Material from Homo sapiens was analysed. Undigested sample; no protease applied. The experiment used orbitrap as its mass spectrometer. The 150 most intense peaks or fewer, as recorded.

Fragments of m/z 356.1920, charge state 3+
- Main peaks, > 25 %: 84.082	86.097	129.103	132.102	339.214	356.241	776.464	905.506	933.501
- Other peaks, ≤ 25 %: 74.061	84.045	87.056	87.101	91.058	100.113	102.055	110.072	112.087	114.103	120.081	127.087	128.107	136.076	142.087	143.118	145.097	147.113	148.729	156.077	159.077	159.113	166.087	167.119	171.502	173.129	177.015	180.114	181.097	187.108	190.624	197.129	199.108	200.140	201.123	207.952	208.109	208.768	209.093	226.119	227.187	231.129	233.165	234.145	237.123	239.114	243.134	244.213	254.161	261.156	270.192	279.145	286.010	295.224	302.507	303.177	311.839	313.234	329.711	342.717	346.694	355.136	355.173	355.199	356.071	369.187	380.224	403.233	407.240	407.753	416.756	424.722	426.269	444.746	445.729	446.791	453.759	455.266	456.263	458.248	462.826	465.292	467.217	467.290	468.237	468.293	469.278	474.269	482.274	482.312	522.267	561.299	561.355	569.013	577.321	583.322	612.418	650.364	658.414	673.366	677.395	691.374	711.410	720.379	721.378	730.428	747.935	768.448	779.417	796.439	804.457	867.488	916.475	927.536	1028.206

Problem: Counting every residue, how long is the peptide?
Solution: A total of 9 residues.

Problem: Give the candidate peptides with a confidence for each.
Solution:
1. RPDITHQSL (99%)

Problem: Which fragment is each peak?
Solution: 74.061 T immonium, 84.045 Q-NH3 immonium, 86.097 L/I immonium, 87.101 L/I immonium isotope, 110.072 H immonium, 112.087 R-NH3 immonium, 132.102 y_1, 201.123 y_2-H2O, 254.161 b_2, 369.187 b_3, 424.722 b_7 2+, 468.237 b_8 2+, 482.274 b_4, 583.322 b_5, 720.379 b_6, 721.378 b_6 isotope

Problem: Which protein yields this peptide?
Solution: Ribosomal RNA small subunit methyltransferase NEP1 (EMG1, Q92979), residues 84 to 92.

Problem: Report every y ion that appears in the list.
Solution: y1.

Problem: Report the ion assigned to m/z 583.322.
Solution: The identity of the m/z 583.322 peak is b_5: the first 5 residues (RPDIT), charge 1+.

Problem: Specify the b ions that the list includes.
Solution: b2, b3, b4, b5, b6, b7 and b8.